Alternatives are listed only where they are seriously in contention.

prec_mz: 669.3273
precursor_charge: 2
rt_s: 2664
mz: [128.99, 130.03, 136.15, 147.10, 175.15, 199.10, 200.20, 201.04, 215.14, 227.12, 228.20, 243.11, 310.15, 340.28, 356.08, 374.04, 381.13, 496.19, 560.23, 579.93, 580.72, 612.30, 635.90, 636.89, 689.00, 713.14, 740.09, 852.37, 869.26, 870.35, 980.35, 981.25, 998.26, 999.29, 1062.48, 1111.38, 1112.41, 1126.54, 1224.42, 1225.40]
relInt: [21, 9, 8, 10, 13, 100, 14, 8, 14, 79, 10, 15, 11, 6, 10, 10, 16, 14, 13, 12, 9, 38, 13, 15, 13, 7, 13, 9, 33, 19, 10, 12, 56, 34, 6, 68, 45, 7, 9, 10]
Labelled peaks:
y1 147.10
y2 310.15
y3 381.13
y4 496.19
y6 740.09
y7 869.26
y8 998.26
y9 1111.38
y10 1224.42
b2 227.12
b3 340.28
b6 713.14
y1-H2O 128.99
y8-H2O 980.35
y8-NH3 981.25
a2 199.10
Imm-Y 136.15
y7 13C 870.35
y8 13C 999.29
y9 13C 1112.41
Candidates, best first:
1. LLIEEDEDAYK | almost certain
Modifications: none
Error: +0.2 ppm
Share of listed intensity explained: 70%
Cleavages seen: 10 of 10
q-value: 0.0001
Protein's organism: Xenopus laevis
Precursor neutral mass: 1336.640 Da
Stretches of unproven order: none

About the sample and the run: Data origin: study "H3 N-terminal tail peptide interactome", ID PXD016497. Sample source (organism): Xenopus laevis. Sample conditions: material: egg extract; extract: biotinylated H3.3 N-terminal tail peptide pull-down, streptavidin beads. enzyme=trypsin. Spectra were acquired by HCD fragmentation; the instrument was Orbitrap Fusion. Low-resolution MS/MS; allow 0.5 m/z on fragment masses.